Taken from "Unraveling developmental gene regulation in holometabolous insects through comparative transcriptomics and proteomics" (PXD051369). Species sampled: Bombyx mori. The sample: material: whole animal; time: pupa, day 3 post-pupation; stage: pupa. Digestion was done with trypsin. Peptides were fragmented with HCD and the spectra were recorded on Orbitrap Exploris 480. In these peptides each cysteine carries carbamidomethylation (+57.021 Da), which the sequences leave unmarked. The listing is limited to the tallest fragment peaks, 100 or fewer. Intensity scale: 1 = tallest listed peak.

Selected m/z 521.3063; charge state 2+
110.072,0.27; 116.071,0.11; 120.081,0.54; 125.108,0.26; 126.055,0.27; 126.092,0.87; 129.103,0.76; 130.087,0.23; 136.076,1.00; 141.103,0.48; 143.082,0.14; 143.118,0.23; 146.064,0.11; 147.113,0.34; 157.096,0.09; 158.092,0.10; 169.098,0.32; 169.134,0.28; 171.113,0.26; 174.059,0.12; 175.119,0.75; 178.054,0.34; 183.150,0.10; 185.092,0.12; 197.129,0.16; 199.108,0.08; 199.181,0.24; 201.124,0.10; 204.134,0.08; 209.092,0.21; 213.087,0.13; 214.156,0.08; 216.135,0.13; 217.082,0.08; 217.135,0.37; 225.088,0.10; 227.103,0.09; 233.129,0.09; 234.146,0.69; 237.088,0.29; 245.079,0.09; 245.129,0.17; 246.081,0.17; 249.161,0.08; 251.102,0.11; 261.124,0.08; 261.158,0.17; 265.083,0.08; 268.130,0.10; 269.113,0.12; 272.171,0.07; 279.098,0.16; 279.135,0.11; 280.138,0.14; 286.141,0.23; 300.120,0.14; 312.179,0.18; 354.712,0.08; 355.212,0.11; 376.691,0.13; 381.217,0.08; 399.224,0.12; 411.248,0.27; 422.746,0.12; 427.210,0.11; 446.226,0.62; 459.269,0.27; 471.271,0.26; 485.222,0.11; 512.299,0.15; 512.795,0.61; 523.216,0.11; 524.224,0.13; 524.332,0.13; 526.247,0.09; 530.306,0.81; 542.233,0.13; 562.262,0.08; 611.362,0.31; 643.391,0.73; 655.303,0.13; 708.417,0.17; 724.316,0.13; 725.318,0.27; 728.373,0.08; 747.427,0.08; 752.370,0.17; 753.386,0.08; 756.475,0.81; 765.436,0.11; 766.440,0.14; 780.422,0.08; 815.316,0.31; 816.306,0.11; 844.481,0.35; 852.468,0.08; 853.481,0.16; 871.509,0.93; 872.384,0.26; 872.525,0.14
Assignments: 143.12 a1; 158.09 y1-NH3; 171.11 b1; 175.12 y1; 268.13 b2-H2O; 269.11 b2-NH3; 286.14 b2; 381.22 b3-H2O; 399.22 b3; 459.27 y4; 512.80 precursor-NH3^2+; 530.31 y5; 643.39 y6; 756.48 y7; 871.51 y8
What it could be:
* [+42.0106]-KDLLAANVR, strong
Modifications: acetylation on the N-terminus | Intensity explained: 26% | Bonds covered: 6 of 8 | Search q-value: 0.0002 | Measured neutral mass: 1040.598 Da